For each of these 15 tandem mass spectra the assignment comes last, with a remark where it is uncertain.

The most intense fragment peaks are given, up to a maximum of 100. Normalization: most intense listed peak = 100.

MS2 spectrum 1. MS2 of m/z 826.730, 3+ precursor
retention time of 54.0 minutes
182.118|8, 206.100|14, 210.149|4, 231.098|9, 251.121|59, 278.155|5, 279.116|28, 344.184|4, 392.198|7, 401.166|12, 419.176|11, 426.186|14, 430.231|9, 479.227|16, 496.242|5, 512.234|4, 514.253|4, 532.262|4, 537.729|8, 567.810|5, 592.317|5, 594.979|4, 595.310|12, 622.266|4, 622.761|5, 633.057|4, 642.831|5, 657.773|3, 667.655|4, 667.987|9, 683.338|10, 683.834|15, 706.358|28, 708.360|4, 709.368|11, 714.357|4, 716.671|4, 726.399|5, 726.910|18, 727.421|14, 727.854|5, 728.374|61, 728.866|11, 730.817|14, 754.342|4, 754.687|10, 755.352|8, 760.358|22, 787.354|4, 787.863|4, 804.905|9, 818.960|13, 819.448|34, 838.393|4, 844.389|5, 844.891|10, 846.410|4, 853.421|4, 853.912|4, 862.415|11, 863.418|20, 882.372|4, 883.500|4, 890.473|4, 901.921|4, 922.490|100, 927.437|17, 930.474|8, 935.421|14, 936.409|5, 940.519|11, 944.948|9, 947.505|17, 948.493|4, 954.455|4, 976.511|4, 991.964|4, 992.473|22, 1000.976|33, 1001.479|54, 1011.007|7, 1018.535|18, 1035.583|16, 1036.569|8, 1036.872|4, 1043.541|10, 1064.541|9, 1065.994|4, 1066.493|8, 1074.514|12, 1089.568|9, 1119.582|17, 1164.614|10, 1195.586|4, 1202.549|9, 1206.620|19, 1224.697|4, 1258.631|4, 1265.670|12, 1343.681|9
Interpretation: (carb)-RMFFMNHQHSTAQLNLSNMK
Match probability: 0.90
Formula: C105H164N34O30S3
Protein match: Zinc finger and BTB domain-containing protein 1 (ZBTB1, Q9Y2K1)
Order not fixed by the main ion series: M5-N6, H7-Q8, M19-K20
Fragment matches:
y2 278.16
y3 392.20
y4 479.23
y5 592.32
y6 706.36
y7 819.45
y8 947.51
y9 1018.54
y10 1119.58
y11 1206.62
y12 1343.68
y14^2+ 804.91
y16^2+ 927.44
y17^2+ 1000.98
y17^3+ 667.66
y18^2+ 1074.51
y19^3+ 760.36
b11^2+ 730.82
y8-17 930.47
y13-17^2+ 727.85
y15-17^2+ 853.42
y17-17^2+ 992.47
y18-17^2+ 1065.99
b15-17^2+ 935.42
b16-17^2+ 991.96
int(MFF) 426.19
y17^3+ 13C 667.99
y17^2+ 13C 1001.48
y18-17^2+ 13C 1066.49

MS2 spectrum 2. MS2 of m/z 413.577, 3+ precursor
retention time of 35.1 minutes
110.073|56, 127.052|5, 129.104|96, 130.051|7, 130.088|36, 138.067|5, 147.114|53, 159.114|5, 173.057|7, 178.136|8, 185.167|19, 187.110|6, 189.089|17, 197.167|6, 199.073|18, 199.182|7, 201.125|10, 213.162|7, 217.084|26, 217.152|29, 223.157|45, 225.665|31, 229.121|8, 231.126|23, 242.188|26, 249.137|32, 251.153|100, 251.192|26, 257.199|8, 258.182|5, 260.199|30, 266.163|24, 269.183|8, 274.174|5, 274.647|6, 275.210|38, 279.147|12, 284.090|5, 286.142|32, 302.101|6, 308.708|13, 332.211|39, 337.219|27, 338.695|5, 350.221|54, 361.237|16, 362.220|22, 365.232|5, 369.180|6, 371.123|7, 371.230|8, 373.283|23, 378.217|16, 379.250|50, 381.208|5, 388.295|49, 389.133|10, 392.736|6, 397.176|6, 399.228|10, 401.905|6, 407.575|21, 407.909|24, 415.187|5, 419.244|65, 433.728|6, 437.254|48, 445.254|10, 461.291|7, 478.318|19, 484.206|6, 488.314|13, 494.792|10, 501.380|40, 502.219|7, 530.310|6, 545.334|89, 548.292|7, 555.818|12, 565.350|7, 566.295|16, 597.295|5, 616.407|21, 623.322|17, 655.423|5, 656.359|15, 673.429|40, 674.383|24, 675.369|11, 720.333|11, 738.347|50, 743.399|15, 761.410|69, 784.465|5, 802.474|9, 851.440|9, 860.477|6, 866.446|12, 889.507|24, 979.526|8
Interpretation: unknown

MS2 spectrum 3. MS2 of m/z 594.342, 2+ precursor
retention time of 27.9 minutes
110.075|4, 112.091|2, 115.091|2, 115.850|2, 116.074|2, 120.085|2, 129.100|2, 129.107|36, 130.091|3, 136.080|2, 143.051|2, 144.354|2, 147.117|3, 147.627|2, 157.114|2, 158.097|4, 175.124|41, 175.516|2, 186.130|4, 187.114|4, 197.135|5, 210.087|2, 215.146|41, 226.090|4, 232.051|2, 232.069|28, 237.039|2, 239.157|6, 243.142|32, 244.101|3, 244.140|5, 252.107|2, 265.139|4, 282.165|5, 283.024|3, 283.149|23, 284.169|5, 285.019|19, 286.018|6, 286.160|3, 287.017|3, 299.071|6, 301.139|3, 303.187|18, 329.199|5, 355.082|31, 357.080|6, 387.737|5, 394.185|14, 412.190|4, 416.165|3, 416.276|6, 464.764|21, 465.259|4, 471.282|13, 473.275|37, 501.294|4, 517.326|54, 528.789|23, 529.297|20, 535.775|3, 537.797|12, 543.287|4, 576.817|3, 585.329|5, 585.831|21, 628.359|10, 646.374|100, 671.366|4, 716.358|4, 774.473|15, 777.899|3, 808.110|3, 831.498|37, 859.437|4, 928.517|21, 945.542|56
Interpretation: LKN(deam)GKETLQR
Match probability: 0.60
Fragment matches:
y9^2+ 537.80
b6 671.37
y9-18^2+ 528.79
prec-18^2+ 585.33
prec-17^2+ 585.83

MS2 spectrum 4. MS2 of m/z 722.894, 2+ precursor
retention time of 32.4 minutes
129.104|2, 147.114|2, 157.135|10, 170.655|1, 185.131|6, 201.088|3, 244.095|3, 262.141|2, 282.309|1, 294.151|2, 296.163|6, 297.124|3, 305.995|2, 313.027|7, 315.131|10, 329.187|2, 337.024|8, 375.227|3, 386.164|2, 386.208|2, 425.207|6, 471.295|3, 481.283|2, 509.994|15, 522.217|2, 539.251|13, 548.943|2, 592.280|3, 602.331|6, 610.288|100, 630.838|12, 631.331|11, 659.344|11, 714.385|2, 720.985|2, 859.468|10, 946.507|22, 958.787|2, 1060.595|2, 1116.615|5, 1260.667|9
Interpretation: (ac)-AASINSFRIQAPK
Match probability: 0.50
Fragment matches:
y1 147.11
y9 1060.60
y1-18 129.10
prec-17^2+ 714.39

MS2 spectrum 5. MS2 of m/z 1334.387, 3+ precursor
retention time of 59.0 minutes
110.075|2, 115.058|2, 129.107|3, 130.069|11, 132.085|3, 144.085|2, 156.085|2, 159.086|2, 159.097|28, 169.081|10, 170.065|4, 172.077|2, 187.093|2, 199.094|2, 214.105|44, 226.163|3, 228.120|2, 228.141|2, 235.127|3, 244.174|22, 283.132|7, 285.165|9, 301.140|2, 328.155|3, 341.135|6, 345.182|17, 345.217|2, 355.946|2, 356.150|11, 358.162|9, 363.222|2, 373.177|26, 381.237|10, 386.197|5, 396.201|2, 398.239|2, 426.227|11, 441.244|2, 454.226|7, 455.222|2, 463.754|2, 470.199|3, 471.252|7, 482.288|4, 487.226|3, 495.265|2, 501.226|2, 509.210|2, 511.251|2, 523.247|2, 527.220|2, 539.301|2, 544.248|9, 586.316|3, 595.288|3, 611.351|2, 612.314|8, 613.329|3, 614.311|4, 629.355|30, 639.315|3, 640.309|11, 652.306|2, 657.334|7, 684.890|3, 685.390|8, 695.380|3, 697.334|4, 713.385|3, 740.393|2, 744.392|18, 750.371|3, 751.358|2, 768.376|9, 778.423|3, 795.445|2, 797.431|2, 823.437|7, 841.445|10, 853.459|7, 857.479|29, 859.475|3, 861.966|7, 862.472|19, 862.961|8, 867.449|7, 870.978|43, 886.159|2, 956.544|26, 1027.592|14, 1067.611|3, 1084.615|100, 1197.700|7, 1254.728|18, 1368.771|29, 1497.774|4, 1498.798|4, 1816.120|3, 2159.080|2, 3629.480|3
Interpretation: (ac)-VERELFVREPTGRLPALVRWWNGIGAVLDFTHPK
Match probability: 0.60
Fragment matches:
b14^2+ 862.96
y5-17 612.31
b13-18^2+ 797.43

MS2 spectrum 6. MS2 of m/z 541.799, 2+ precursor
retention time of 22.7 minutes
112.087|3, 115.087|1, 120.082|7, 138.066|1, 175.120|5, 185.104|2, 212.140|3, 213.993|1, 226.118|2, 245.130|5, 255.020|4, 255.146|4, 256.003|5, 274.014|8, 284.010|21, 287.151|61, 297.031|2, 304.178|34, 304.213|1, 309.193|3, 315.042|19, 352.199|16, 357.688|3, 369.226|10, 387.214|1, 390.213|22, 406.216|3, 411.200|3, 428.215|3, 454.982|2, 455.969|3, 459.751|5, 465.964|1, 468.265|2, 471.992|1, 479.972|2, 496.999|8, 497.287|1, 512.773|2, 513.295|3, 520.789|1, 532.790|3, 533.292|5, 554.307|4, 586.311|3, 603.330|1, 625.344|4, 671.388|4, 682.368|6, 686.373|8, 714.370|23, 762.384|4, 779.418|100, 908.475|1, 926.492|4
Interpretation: FRPGAGQPPR
Match probability: 0.99
Formula: C48H75N17O12
Protein match: Small muscular protein (SMPX, Q9UHP9)
Order not fixed by the main ion series: none
Fragment matches:
y1 175.12
y3 369.23
y4 497.29
y5 554.31
y6 625.34
y7 682.37
y8 779.42
y8^2+ 390.21
y9^2+ 468.27
b2 304.18
b6 586.31
b7 714.37
b7^2+ 357.69
b8^2+ 406.22
b9 908.48
y2-17 255.15
y3-17 352.20
y8-17 762.38
y9-17^2+ 459.75
b2-17 287.15
a7 686.37
prec-18^2+ 532.79
int(QP) 226.12
int(PGAGQ) 411.20
imm R-17 112.09
imm F 120.08

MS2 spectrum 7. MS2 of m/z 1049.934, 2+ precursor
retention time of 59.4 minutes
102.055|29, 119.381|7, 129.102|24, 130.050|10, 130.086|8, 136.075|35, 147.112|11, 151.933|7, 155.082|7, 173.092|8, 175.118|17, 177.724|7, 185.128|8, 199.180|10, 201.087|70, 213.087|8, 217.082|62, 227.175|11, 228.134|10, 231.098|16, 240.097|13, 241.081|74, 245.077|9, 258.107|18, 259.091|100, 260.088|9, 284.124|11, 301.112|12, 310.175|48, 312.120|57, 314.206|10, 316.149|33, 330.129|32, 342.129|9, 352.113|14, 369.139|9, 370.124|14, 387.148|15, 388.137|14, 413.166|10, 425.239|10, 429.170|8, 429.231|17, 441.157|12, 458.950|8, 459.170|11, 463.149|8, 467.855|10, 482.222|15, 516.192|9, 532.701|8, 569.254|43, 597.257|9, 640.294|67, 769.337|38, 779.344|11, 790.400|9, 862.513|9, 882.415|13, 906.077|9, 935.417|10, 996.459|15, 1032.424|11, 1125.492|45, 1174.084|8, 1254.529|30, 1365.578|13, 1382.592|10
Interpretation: EEAEEEQEENLEASGDYK
Match probability: 0.99
Formula: C85H127N21O41
Protein match: X-ray repair cross-complementing protein 6 (XRCC6, P12956)
Order not fixed by the main ion series: Q7-E8, G15-D16
Fragment matches:
y1 147.11
y2 310.18
y4 482.22
y5 569.25
y6 640.29
y7 769.34
y8 882.42
y9 996.46
y10 1125.49
y12 1382.59
b2 259.09
b3 330.13
b4 459.17
y1-18 129.10
y1-17 130.09
y12-17 1365.58
b2-18 241.08
b3-18 312.12
b4-18 441.16
a1 102.06
a2 231.10
int(EA-28) 173.09
int(EA) 201.09
int(NL) 228.13
int(EQ-18) 240.10
int(EQ) 258.11
int(SGD) 260.09
int(EEQ-18) 369.14
int(EEE-18) 370.12
int(EEQ) 387.15
int(EEE) 388.14
int(EEEQ) 516.19
imm Y 136.08

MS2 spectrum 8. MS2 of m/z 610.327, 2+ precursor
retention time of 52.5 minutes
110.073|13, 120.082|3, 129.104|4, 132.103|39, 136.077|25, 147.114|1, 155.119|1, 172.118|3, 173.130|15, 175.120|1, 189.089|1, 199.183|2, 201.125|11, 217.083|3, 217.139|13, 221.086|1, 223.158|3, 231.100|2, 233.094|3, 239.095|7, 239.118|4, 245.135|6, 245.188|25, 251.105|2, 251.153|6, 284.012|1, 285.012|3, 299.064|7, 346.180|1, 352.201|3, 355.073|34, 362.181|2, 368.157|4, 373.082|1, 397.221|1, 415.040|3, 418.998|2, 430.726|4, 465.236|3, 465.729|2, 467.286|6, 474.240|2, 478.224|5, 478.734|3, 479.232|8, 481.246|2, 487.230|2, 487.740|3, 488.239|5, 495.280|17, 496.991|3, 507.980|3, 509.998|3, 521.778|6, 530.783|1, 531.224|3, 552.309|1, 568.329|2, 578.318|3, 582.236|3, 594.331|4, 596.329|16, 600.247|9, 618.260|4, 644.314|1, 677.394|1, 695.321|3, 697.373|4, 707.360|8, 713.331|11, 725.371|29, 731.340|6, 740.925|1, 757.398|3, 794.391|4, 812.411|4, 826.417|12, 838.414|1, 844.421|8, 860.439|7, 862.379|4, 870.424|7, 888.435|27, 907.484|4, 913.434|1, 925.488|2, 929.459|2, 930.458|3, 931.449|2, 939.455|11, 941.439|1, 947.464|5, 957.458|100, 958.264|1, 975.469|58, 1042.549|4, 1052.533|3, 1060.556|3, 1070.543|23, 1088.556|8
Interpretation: MLLHTEYSLL
Match probability: 0.99
Formula: C56H90N12O16S
Protein match: Serine/threonine-protein kinase 40 (STK40, Q8N2I9)
Order not fixed by the main ion series: M1-L2, L3-H4
Fragment matches:
y1 132.10
y2 245.19
b2 245.14
b4 495.28
b5 596.33
b6 725.37
b7 888.44
b8 975.47
b8^2+ 488.24
b9 1088.56
y7-18 844.42
b5-18 578.32
b6-18 707.36
b7-18 870.42
b8-18 957.46
b8-18^2+ 479.23
b9-18 1070.54
a2 217.14
a4 467.29
a5 568.33
a6 697.37
a7 860.44
a9 1060.56
int(SL-28) 173.13
int(SL) 201.13
int(LH-28) 223.16
int(TE) 231.10
int(YS-18) 233.09
int(HT) 239.12
int(YS) 251.11
int(LH) 251.15
int(LHT) 352.20
int(LHTE) 481.25
int(HTEY) 531.22
imm H 110.07
imm Y 136.08

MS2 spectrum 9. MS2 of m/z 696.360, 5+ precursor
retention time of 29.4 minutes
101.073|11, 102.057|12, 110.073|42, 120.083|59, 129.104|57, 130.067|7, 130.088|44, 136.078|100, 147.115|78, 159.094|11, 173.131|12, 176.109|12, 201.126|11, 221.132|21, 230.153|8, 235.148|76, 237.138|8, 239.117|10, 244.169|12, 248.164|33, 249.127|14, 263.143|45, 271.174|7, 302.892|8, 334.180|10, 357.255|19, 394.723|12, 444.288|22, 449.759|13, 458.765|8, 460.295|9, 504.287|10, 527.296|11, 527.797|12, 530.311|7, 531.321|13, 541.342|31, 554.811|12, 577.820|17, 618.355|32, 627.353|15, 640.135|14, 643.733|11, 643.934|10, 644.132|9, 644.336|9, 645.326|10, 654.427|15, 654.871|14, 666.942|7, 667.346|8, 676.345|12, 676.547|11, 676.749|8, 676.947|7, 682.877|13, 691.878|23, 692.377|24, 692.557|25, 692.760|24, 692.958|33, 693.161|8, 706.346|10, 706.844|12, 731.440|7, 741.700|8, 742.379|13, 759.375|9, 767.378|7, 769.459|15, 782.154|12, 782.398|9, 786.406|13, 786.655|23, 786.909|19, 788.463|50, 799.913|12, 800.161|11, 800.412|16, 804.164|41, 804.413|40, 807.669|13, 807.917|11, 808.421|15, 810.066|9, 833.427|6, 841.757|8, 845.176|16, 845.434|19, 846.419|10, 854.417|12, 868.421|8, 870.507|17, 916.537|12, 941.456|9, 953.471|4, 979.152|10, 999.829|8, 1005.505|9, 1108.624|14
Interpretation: STLTLSKADYEKHKVYAC(cam)EVTHQGLSSPVTK
Match probability: 0.90
Formula: C152H245N41O50S
Order not fixed by the main ion series: S1-K7, A8-C18, G24-L25, P28-V29
Fragment matches:
y1 147.12
y2 248.16
y4 444.29
y5 531.32
y6 618.36
y8 788.46
y9^2+ 458.77
y10^2+ 527.30
y11^2+ 577.82
y12^2+ 627.35
y13^2+ 691.88
b7 731.44
b19^3+ 742.38
y1-18 129.10
y1-17 130.09
y2-18 230.15
y9-18^2+ 449.76
y13-18^2+ 682.88
prec-17^5+ 692.96
int(VYA) 334.18
imm Q 101.07
imm E 102.06
imm H 110.07
imm Y 136.08
y10^2+ 13C 527.80
y13^2+ 13C 692.38
prec-17^5+ 13C 693.16

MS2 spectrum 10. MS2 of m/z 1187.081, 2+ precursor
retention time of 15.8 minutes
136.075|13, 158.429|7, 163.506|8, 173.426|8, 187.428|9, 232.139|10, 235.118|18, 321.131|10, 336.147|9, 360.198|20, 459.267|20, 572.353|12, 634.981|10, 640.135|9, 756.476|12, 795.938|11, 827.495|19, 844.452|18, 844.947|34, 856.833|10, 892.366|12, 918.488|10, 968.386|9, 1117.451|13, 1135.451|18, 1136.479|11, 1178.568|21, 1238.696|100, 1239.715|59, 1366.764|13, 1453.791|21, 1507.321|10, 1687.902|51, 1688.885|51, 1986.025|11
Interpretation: GGYTC(cam)FPHSQPWQAALLVQGR
Match probability: 0.99
Formula: C107H157N31O29S
Protein match: Kallikrein-13 (KLK13, Q9UKR3)
Order not fixed by the main ion series: G1-F6, P11-Q13, A15-L16, G20-R21
Fragment matches:
y2 232.14
y3 360.20
y4 459.27
y5 572.35
y7 756.48
y8 827.50
y11 1238.70
y12 1366.76
y13 1453.79
y14^2+ 795.94
y15 1687.90
y15^2+ 844.45
b10 1135.45
b10-18 1117.45
prec-17^2+ 1178.57
int(PH) 235.12
imm Y 136.08
y15^2+ 13C 844.95

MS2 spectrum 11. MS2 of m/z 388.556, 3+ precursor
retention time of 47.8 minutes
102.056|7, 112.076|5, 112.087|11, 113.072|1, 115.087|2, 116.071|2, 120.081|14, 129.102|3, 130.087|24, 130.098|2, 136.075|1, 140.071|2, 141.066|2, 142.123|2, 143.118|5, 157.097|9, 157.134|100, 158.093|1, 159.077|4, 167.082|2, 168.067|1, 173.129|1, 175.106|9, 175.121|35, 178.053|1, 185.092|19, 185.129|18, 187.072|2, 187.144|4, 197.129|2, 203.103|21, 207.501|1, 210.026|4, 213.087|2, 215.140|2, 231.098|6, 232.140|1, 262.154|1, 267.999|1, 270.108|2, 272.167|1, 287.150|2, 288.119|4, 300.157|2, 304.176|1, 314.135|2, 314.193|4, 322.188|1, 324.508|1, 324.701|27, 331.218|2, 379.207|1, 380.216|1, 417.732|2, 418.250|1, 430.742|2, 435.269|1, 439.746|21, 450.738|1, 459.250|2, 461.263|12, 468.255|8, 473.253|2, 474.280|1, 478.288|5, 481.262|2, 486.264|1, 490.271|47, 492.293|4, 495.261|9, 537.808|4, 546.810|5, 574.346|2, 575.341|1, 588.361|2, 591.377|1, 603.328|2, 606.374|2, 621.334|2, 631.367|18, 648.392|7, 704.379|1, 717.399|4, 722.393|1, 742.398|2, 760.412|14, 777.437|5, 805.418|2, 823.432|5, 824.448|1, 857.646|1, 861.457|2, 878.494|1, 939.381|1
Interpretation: ALTTEGIFRR
Match probability: 0.99
Formula: C51H86N16O15
Protein match: Rho GTPase-activating protein 1 (ARHGAP1, Q07960)
Order not fixed by the main ion series: none
Fragment matches:
y1 175.12
y2 331.22
y3 478.29
y4 591.38
y5 648.39
y5^2+ 324.70
y6 777.44
y7 878.49
y7^2+ 439.75
y8^2+ 490.27
y9^2+ 546.81
b2 185.13
y1-17 158.09
y2-17 314.19
y3-17 461.26
y4-17 574.35
y5-17 631.37
y6-17 760.41
y6-18^2+ 380.22
y7-17 861.46
y7-18^2+ 430.74
y8-18^2+ 481.26
y9-18^2+ 537.81
b9-18^2+ 486.26
a2 157.13
int(EG-28) 159.08
int(TT-28) 175.11
int(TT-18) 185.09
int(EG) 187.07
int(LT-28) 187.14
int(LT-18) 197.13
int(TT) 203.10
int(TE-18) 213.09
int(LT) 215.14
int(TE) 231.10
int(TEG-18) 270.11
int(TEG) 288.12
int(EGI) 300.16
int(FR) 304.18
int(GIFR) 474.28
imm E 102.06
imm R-17 112.09
imm F 120.08

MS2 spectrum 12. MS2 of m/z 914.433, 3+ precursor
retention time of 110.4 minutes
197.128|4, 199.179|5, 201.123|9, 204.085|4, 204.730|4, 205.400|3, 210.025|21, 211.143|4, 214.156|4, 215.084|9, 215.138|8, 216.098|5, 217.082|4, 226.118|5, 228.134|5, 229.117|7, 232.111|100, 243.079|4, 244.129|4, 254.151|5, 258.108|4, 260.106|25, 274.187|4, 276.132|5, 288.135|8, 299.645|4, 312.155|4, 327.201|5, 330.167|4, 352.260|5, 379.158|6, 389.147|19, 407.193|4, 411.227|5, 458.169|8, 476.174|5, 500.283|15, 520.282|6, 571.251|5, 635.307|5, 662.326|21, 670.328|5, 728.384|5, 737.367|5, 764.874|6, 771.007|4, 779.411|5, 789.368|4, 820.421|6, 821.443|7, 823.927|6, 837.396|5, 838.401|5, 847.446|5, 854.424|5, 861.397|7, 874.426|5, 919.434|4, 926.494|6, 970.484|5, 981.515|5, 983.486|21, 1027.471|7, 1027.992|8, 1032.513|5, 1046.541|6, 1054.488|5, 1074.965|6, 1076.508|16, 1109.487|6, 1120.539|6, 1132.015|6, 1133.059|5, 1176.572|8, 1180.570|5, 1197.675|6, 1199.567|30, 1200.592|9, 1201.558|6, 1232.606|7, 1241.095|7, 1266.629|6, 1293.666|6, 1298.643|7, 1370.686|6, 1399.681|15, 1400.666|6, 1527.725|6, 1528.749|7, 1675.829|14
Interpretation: C(cam)VESLVSQYFQTVTDYGKDLMEK with an M+1 precursor
Match probability: 0.90
Formula: C120H186N28O41S2
Protein match: Apolipoprotein A-II (APOA2, P02652)
Order not fixed by the main ion series: C1-V2, V6-Q8, Y9-F10, T14-D15, G17-K18, M21-K23
Fragment matches:
y3 407.19
y4 520.28
y5 635.31
y7 820.42
y8 983.49
y10 1199.57
y11 1298.64
y12 1399.68
y13 1527.73
y15^2+ 919.43
y18^2+ 1076.51
y19^2+ 1133.06
y20^2+ 1176.57
y21^2+ 1241.10
b2 260.11
b3 389.15
b4 476.17
b4-18 458.17
b5-18 571.25
b6-18 670.33
a2 232.11
int(SL) 201.12
int(SQ) 216.10
int(ES) 217.08
int(VE) 229.12
int(KD) 244.13
int(FQ) 276.13
int(ESL-18) 312.16
int(ESL) 330.17
int(SQY) 379.16

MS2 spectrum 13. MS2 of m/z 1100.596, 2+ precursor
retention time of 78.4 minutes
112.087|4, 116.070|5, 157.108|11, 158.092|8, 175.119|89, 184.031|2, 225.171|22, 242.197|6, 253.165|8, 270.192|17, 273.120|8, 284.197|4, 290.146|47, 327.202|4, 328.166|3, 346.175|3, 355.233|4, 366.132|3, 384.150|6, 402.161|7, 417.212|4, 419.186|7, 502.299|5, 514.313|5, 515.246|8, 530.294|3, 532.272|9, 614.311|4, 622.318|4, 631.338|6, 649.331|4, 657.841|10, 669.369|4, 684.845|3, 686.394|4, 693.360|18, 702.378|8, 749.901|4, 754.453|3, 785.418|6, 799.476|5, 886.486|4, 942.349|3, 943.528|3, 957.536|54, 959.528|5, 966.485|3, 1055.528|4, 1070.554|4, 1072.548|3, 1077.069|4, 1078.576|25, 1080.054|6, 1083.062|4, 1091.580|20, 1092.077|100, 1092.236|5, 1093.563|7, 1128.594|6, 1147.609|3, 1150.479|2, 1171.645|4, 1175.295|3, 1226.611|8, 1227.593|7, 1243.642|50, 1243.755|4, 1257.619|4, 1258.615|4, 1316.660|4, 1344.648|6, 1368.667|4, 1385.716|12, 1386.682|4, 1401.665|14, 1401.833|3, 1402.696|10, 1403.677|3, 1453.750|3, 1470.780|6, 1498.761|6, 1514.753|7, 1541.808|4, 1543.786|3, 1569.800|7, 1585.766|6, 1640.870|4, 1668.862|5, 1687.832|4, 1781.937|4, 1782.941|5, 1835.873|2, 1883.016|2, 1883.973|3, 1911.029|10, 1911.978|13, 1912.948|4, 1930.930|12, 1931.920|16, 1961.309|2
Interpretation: RLPFTALGSGQDAALAVLEDR
Match probability: 0.90
Formula: C96H158N28O31
Protein match: Proteasome subunit beta type-10 (PSMB10, P40306)
Order not fixed by the main ion series: R1-L2, P3-F4, T5-A6, G8-S9, G10-Q11
Fragment matches:
y1 175.12
y2 290.15
y3 419.19
y4 532.27
y5 631.34
y6 702.38
y8 886.49
y9 957.54
y10 1072.55
y12 1257.62
y15 1514.75
b2 270.19
b4 514.31
b6 686.39
b7 799.48
b9 943.53
b11 1128.59
b12 1243.64
b12^2+ 622.32
b13^2+ 657.84
b14 1385.72
b14^2+ 693.36
b15^2+ 749.90
b16^2+ 785.42
b19 1911.03
y1-18 157.11
y1-17 158.09
y2-17 273.12
y3-17 402.16
y4-17 515.25
y5-17 614.31
y10-17 1055.53
y17-18 1668.86
y19-18 1912.95
b2-17 253.17
b6-17 669.37
b12-17 1226.61
b13-17^2+ 649.33
b14-17 1368.67
b14-17^2+ 684.85
a2 242.20
prec-18^2+ 1091.58
prec-17^2+ 1092.08
int(LAV) 284.20
int(AALA) 327.20
int(PFT-18) 328.17
int(PFT) 346.18
int(ALAV) 355.23
int(PFTA) 417.21
int(PFTAL) 530.29
imm R-17 112.09
y12 13C 1258.62

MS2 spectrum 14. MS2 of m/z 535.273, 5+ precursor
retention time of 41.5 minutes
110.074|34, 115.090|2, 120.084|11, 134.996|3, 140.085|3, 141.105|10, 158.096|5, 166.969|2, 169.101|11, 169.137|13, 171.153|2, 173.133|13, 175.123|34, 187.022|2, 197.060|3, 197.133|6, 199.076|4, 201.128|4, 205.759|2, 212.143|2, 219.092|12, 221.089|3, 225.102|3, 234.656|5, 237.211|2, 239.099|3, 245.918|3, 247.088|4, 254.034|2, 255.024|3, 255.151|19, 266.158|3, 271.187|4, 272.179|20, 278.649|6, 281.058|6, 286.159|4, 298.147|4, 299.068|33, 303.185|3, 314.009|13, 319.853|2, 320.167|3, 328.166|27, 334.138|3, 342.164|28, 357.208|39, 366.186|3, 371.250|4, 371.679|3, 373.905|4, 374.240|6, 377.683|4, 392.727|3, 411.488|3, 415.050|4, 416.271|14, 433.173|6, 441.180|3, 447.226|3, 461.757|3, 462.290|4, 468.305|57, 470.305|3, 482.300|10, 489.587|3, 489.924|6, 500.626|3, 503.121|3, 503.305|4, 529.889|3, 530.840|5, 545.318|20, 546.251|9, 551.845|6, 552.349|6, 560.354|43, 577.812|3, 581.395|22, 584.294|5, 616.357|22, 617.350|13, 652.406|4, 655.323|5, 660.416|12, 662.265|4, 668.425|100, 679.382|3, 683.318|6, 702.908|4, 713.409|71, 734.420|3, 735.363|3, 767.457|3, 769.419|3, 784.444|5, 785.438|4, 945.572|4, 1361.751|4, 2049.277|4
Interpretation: HGNEMSGVYLARHWLHAPAELQR
Match probability: 0.60
Fragment matches:
y7 784.44
y1-17 158.10
imm H 110.07

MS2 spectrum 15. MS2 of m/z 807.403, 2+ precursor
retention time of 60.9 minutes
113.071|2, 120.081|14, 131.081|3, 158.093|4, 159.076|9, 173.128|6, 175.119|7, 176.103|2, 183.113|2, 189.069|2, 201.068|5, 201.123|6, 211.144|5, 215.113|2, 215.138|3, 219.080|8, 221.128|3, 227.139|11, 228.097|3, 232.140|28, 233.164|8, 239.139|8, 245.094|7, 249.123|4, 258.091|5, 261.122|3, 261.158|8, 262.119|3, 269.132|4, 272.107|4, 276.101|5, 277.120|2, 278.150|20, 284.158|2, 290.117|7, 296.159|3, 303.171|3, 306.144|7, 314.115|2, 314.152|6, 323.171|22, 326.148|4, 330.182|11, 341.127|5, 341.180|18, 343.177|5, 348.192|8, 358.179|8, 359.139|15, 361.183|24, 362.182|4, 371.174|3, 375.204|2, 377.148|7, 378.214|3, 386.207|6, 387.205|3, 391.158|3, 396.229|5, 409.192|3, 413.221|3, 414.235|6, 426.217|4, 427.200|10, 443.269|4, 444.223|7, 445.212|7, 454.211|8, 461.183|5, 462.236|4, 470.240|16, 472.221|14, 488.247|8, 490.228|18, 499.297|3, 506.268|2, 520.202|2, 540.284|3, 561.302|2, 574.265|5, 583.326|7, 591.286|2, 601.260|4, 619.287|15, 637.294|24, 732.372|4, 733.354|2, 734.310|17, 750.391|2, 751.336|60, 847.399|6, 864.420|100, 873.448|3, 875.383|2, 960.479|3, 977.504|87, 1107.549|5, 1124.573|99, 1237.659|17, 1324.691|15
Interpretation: TGMSLFIINFEEGR
Match probability: 0.99
Formula: C72H112N18O22S
Protein match: Fructose-2,6-bisphosphatase TIGAR (TIGAR, Q9NQ88)
Order not fixed by the main ion series: T1-G2
Fragment matches:
y1 175.12
y2 232.14
y3 361.18
y6 751.34
y7 864.42
y10 1237.66
y11 1324.69
b2 159.08
b3 290.12
b4 377.15
b5 490.23
b6 637.29
b7 750.39
b9 977.50
b10 1124.57
y1-17 158.09
y2-17 215.11
y6-17 734.31
y7-17 847.40
b3-18 272.11
b4-18 359.14
b5-18 472.22
b6-18 619.29
b7-18 732.37
b9-17 960.48
b10-17 1107.55
a2 131.08
a3 262.12
a5 462.24
int(SL-28) 173.13
int(SL-18) 183.11
int(GM) 189.07
int(MS-18) 201.07
int(SL) 201.12
int(MS) 219.08
int(LF-28) 233.16
int(FE-28) 249.12
int(GMS-18) 258.09
int(LF) 261.16
int(GMS) 276.10
int(FE) 277.12
int(SLF-18) 330.18
int(SLF) 348.19
int(INF) 375.20
int(NFE) 391.16
int(NFEE) 520.20
imm F 120.08

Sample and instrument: The sample was obtained from Homo sapiens. Ion dissociation was performed by HCD.